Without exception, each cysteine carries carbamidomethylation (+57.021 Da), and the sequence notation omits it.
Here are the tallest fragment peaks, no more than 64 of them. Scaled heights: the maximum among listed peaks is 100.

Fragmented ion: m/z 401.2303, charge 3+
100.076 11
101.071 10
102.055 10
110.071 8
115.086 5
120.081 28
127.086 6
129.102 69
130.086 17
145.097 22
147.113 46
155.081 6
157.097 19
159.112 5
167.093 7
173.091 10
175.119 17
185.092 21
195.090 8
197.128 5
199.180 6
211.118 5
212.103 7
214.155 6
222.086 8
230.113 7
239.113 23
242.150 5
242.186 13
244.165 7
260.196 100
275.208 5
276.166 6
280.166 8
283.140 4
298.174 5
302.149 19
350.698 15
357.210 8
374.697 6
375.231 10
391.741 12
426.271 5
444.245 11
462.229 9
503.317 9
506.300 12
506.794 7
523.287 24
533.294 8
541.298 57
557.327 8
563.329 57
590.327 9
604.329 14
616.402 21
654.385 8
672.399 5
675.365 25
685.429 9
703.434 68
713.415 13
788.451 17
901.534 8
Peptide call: ATQLLAAEEKK (firm, 99%)
PTMs: none; Precursor error: -1.9 ppm; Share of listed intensity explained: 27%; Bond coverage: 8 of 10; Precursor neutral mass: 1200.669 Da
Peak labels: 129.10 is y1-H2O | 147.11 is y1 | 675.37 is y6 | 145.10 is a2 | 788.45 is y7 | 130.09 is y1-NH3 | 604.33 is y5 | 101.07 is imm. Q | 173.09 is b2 | 102.06 is imm. E | 533.29 is y4 | 901.53 is y8 | 155.08 is b2-H2O | 275.21 is y2 | 283.14 is b3-H2O

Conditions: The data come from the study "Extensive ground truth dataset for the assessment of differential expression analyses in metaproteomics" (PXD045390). A ground-truth metaproteomics dataset built to benchmark statistical methods for differential protein abundance. Six microbes were grown in biological quadruplicate under one or two conditions (temperature, light, medium, or closely related strains) and their peptides were mixed at defined ratios into three background matrices (mouse feces, sterile corn root, gnotobiotic mouse feces), giving 13 mixes of different complexity in quadruplicate; pure cultures were also measured. The protease used was trypsin. Precursors were fragmented using HCD; instrument: Orbitrap Exploris 480.